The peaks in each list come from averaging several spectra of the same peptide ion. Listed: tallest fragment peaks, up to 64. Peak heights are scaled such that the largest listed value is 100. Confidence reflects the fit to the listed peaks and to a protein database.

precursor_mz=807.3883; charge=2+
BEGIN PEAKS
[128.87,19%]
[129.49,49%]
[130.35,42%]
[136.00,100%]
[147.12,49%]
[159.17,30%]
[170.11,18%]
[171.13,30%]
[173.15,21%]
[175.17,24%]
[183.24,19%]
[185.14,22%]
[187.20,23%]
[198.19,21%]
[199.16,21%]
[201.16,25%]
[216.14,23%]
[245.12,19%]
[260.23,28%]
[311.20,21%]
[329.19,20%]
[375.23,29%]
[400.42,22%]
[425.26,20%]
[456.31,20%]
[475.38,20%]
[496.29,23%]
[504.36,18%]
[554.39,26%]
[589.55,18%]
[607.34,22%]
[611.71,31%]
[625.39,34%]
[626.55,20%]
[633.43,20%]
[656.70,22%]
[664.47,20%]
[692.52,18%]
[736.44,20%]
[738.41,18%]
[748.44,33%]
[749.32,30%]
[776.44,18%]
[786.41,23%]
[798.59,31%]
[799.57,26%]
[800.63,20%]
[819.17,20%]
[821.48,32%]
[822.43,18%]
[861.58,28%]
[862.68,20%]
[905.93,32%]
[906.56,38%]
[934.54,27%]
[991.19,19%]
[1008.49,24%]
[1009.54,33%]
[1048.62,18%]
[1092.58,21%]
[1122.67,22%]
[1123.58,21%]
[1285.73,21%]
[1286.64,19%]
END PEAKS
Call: QSIYNFLDEEDIK
Conf.: confident
Modified residues: none
Elemental formula: C72H108N16O26
Fragment assignments:
  147.12 y1 +K
  260.23 y2 +I
  375.23 y3 +D
  504.36 y4 +E
  633.43 y5 +E
  748.44 y6 +D
  861.58 y7 +L
  1008.49 y8 +F
  1122.67 y9 +N
  1285.73 y10 +Y
  216.14 b2 +QS
  329.19 b3 +I
  198.19 b2-H2O
  311.20 b3-H2O
  736.44 b6-NH3
  1092.58 b9-H2O
  798.59 precursor-H2O++
  136.00 immonium Y
  862.68 y7 M+1
  1286.64 y10 M+1

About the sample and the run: Sample from Zea mays. How were the ions fragmented? By HCD. Fragment m/z values are accurate only to about 0.5.